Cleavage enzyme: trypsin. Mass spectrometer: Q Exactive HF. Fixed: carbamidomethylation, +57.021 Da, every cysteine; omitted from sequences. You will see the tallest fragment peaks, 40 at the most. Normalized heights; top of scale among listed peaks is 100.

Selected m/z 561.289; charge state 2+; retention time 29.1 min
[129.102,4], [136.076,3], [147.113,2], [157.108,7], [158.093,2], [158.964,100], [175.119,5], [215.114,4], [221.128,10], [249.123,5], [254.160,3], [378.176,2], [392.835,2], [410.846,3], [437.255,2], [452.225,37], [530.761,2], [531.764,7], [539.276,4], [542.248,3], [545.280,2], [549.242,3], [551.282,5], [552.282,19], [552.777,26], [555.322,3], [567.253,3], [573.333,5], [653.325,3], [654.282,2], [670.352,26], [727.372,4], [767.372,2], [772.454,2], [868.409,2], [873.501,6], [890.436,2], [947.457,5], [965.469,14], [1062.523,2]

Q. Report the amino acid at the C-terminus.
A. Arginine [R].

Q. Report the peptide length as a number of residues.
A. 10 residues long.

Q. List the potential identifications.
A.
* RPTISN[Deamidated]GYGR (secure, 99%)

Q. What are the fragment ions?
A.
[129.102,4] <?>, [136.076,3] <imm Y>, [147.113,2] <?>, [157.108,7] <y1-H2O>, [158.093,2] <y1-NH3>, [158.964,100] <?>, [175.119,5] <y1>, [215.114,4] <y2-NH3>, [221.128,10] <?>, [249.123,5] <?>, [254.160,3] <b2>, [378.176,2] <y3-NH3>, [392.835,2] <?>, [410.846,3] <?>, [437.255,2] <?>, [452.225,37] <y4>, [530.761,2] <?>, [531.764,7] <?>, [539.276,4] <?>, [542.248,3] <?>, [545.280,2] <?>, [549.242,3] <?>, [551.282,5] <?>, [552.282,19] <parent-H2O^2>, [552.777,26] <parent-NH3^2>, [555.322,3] <b5>, [567.253,3] <y5>, [573.333,5] <?>, [653.325,3] <b6-NH3>, [654.282,2] <y6>, [670.352,26] <b6>, [727.372,4] <b7>, [767.372,2] <y7>, [772.454,2] <?>, [868.409,2] <y8>, [873.501,6] <?>, [890.436,2] <b8>, [947.457,5] <b9>, [965.469,14] <y9>, [1062.523,2] <?>

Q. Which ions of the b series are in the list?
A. b2, b5, b6, b7, b8 and b9.

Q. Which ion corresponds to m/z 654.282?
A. What appears at m/z 654.282 is y6, namely the last 6 residues (SNGYGR), charge 1+.

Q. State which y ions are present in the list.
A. y1, y4, y5, y6, y7, y8 and y9.